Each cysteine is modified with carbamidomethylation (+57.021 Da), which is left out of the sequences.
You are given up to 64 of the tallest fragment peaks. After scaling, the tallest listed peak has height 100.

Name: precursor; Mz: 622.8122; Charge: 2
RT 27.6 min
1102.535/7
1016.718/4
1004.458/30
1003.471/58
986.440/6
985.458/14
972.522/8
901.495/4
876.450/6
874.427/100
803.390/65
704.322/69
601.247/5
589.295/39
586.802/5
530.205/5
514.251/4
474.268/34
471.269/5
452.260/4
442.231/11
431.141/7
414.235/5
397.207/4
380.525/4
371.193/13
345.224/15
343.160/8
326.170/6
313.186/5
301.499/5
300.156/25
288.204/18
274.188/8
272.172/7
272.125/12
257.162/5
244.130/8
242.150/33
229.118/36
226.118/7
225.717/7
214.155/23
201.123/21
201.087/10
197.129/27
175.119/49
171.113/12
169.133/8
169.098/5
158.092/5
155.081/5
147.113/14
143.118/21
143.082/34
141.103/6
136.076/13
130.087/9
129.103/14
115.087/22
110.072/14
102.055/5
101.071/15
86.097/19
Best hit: AAVEAVDDEAVR [0.99]
Calculated mass: 1243.6044 Da
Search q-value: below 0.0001
Organism: Streptomyces peucetius
Observed mass: 1243.610 Da
Peak labels: 175.119 y1, 274.188 y2, 345.224 y3, 474.268 y4, 589.295 y5, 704.322 y6, 803.390 y7, 874.427 y8, 1003.471 y9, 1102.535 y10, 143.082 b2, 242.150 b3, 371.193 b4, 442.231 b5, 158.092 y1-NH3, 257.162 y2-NH3, 985.458 y9-H2O, 986.440 y9-NH3, 115.087 a2, 214.155 a3, 414.235 a5, 143.118 int AV-CO, 171.113 int AV, 201.087 int EA, 201.123 int VE-CO, 229.118 int VE, 300.156 int AVE, 431.141 int DDEA, 102.055 imm(E)

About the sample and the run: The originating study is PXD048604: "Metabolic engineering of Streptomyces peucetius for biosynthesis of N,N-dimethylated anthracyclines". Sample from Streptomyces peucetius subsp. caesius. enzyme=trypsin. Setup: Q Exactive HF, HCD.